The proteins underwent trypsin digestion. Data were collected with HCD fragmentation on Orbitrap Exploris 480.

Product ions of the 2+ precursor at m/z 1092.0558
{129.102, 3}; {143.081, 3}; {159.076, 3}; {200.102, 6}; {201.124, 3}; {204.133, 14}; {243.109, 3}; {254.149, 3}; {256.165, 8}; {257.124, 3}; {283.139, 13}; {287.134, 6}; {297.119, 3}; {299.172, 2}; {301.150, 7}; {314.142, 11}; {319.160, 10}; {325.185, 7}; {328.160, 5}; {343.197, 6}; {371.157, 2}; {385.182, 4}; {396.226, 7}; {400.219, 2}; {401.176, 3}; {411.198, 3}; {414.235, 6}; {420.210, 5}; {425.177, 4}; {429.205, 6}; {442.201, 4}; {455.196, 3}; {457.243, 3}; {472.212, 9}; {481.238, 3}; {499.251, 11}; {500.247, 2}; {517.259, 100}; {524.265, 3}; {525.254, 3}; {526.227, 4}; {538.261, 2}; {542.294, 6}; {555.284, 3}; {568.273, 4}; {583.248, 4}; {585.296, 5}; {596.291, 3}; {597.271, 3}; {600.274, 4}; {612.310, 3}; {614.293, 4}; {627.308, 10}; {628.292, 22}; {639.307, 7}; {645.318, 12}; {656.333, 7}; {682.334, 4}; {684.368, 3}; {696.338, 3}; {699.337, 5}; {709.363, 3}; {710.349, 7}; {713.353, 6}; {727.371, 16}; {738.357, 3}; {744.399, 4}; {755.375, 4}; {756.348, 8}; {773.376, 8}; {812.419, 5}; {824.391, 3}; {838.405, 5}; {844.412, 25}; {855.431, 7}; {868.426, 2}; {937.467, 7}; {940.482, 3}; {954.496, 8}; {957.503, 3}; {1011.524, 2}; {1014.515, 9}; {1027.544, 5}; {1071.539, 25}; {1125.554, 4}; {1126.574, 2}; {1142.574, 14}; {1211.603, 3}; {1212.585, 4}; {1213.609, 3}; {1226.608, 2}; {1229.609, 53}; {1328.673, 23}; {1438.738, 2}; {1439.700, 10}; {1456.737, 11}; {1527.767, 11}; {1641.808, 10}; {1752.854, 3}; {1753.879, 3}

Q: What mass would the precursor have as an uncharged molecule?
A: Neutral mass: 2182.097 Da; formula: (m/z − 1.00728) × 2.

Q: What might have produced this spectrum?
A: AAISAQNAQVSAGGIAQQPTDGK (0.99)

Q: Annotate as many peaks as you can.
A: 129.102 = y1-H2O, 143.081 = b2, 159.076 = internal SA, 200.102 = internal AQ, 201.124 = internal IS, 204.133 = y2, 243.109 = internal QN, 256.165 = b3, 257.124 = internal QQ, 287.134 = internal SAQ, 299.172 = internal AQV, 301.150 = y3-H2O, 314.142 = internal AQN, 319.160 = y3, 325.185 = b4-H2O, 328.160 = internal AQQ, 343.197 = b4, 371.157 = internal PTDG, 385.182 = internal AQNA, 396.226 = b5-H2O, 400.219 = internal ISAQ, 401.176 = internal SAQN, 414.235 = b5, 420.210 = y4, 442.201 = internal QNAQ, 499.251 = y5-H2O, 517.259 = y5, 542.294 = b6, 627.308 = y6-H2O, 628.292 = y6-NH3, 639.307 = b7-NH3, 645.318 = y6, 656.333 = b7, 709.363 = b8-H2O, 710.349 = b8-NH3, 727.371 = b8, 756.348 = y7-NH3, 773.376 = y7, 838.405 = b9-NH3, 844.412 = y8, 855.431 = b9, 937.467 = b10-NH3, 954.496 = b10, 957.503 = y9, 1014.515 = y10, 1071.539 = y11, 1125.554 = y12-NH3, 1142.574 = y12, 1211.603 = y13-H2O, 1212.585 = y13-NH3, 1226.608 = b14, 1229.609 = y13, 1328.673 = y14, 1438.738 = y15-H2O, 1439.700 = y15-NH3, 1456.737 = y15, 1527.767 = y16, 1641.808 = y17, 1752.854 = y18-NH3